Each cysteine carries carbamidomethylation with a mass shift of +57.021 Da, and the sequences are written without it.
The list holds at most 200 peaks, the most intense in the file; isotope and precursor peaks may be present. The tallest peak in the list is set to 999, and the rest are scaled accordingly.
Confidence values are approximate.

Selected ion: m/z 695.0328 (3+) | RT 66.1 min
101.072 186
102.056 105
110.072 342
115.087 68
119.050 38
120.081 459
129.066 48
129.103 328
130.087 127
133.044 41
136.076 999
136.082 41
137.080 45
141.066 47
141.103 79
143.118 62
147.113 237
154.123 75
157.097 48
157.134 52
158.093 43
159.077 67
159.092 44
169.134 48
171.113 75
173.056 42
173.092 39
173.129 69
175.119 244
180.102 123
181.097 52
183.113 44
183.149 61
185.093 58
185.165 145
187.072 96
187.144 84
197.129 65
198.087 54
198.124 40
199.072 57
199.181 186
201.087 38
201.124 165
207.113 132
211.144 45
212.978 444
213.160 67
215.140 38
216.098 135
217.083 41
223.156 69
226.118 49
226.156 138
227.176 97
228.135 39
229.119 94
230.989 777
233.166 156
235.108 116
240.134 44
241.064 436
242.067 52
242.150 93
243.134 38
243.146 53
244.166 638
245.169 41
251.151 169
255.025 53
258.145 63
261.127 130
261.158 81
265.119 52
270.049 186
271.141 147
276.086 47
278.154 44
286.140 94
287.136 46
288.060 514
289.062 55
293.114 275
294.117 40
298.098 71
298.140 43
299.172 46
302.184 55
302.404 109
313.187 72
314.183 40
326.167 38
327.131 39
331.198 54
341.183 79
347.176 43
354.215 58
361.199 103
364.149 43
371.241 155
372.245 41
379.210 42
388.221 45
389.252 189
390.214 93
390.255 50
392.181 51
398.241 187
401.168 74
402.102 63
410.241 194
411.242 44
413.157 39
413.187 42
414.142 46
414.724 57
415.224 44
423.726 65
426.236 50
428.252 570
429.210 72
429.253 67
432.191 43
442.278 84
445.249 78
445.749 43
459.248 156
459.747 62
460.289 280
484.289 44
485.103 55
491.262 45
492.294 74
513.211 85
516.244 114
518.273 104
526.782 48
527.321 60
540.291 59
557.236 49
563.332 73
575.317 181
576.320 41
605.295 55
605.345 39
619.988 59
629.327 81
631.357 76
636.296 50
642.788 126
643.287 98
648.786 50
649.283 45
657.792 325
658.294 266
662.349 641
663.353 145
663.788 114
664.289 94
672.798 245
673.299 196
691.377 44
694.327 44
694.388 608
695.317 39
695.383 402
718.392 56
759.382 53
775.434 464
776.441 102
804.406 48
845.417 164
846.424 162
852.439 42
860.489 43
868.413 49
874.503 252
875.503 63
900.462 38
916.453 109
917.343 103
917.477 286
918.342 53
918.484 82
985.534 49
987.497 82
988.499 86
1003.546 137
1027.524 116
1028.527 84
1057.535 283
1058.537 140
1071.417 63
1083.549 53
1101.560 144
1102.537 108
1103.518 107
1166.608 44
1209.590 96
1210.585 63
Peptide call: FK(gg)QISQAYEVLSDAK(gg)K
Match confidence: very likely, 90%
Elemental formula: C92H147N25O30
Precursor error: +1.0 ppm
Intensity explained: 28%
Backbone bonds with an ion: 14 of 15
Species: Homo sapiens
Observed mass: 2082.077 Da
Order not shown by the fragments: F1-K2
Explained peaks:
y1: 147.113
y2: 389.252
y3: 460.289
y4: 575.317
y5: 662.349
y6: 775.434
y6++: 388.221
y7: 874.503
y8: 1003.546
y9: 1166.608
b2: 390.214
b3: 518.273
b4: 631.357
b5: 718.392
b6++: 423.726
b7++: 459.248
b9: 1209.590
b9++: 605.295
y1-H2O: 129.103
y1-NH3: 130.087
y2-H2O: 371.241
y3-H2O: 442.278
y8-H2O: 985.534
b6-H2O++: 414.724
b7-NH3: 900.462
int. SQA: 287.136
int. AYE: 364.149
int. YEV: 392.181
int. DAK(gg): 429.210
int. K(gg)QI: 484.289
int. SDAK(gg): 516.244
Imm-Q: 101.072
Imm-E: 102.056
Imm-F: 120.081
Imm-Y: 136.076
Imm-Y isotope: 137.080
y2-H2O isotope: 372.245
y2 isotope: 390.255
b6-H2O++ isotope: 415.224
b7++ isotope: 459.747
y4 isotope: 576.320
y5 isotope: 663.353
y6 isotope: 776.441
y7 isotope: 875.503
b9 isotope: 1210.585

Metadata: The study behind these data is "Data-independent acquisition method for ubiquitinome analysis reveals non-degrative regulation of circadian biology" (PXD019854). The sample was obtained from Homo sapiens. Peptides were generated by digestion with trypsin. MS/MS on Q Exactive, fragmentation by HCD.